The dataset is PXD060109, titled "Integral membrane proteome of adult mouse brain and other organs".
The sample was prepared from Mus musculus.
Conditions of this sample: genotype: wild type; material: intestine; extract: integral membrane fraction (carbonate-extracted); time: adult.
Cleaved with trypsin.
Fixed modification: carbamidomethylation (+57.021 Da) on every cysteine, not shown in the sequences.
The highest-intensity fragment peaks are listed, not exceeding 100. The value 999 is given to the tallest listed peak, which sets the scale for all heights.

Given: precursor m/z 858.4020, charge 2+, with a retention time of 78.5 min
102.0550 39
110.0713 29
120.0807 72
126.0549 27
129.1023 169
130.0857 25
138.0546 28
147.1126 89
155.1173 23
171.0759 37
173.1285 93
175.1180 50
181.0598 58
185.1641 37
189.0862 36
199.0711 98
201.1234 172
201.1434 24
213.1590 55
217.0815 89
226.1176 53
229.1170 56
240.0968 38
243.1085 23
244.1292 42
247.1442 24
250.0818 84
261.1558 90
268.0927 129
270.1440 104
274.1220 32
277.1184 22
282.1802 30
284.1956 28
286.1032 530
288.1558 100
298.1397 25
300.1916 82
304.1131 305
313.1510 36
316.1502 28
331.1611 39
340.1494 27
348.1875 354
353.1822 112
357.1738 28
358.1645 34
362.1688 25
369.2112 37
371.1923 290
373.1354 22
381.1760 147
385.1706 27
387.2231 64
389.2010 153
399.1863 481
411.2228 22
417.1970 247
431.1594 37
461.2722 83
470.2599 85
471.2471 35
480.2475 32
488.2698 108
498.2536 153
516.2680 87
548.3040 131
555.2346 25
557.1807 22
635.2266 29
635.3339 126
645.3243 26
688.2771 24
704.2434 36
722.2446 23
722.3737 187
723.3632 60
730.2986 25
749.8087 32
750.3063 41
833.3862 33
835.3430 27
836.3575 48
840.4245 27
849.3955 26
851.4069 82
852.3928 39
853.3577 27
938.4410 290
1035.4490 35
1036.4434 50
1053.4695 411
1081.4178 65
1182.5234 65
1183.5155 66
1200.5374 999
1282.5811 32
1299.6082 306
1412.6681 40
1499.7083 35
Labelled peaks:
147.1126  y1 +K
261.1558  y2 +N
348.1875  y3 +S
461.2722  y4 +I
548.3040  y5 +S
635.3339  y6 +S
722.3737  y7 +S
851.4069  y8 +Q(+0.98)
938.4410  y9 +S
1053.4695  y10 +D
1200.5374  y11 +F
1299.6082  y12 +V
1499.7083  y14 +SL
217.0815  b2 +ES
304.1131  b3 +S
417.1970  b4 +L
516.2680  b5 +V
129.1023  y1-H2O
130.0857  y1-NH3
244.1292  y2-NH3
331.1611  y3-NH3
1035.4490  y10-H2O
1036.4434  y10-NH3
1182.5234  y11-H2O
1183.5155  y11-NH3
1282.5811  y12-NH3
199.0711  b2-H2O
286.1032  b3-H2O
399.1863  b4-H2O
498.2536  b5-H2O
645.3243  b6-H2O
102.0550  a1
189.0862  a2
389.2010  a4
488.2698  a5
849.3955  prec-H2O 2+
173.1285  int(SL-CO)
185.1641  int(LV-CO)
201.1234  int(SL)
213.1590  int(LV)
247.1442  int(VF)
270.1440  int(SSL-H2O)
282.1802  int(SLV-H2O)
288.1558  int(SSL)
300.1916  int(SLV)
362.1688  int(VFD)
387.2231  int(SSLV)
120.0807  imm(F)
Possible identities: {"ESSLVFDSQ(+0.98)SSSISNK": "confident"}
Mods: deamidation on Q9 | Molecular formula: C71H114N18O31 | Calculated monoisotopic mass: 1714.7897 Da | Precursor mass error: -0.2 ppm | Explained intensity: 74% | Order not shown by the fragments: E1-S2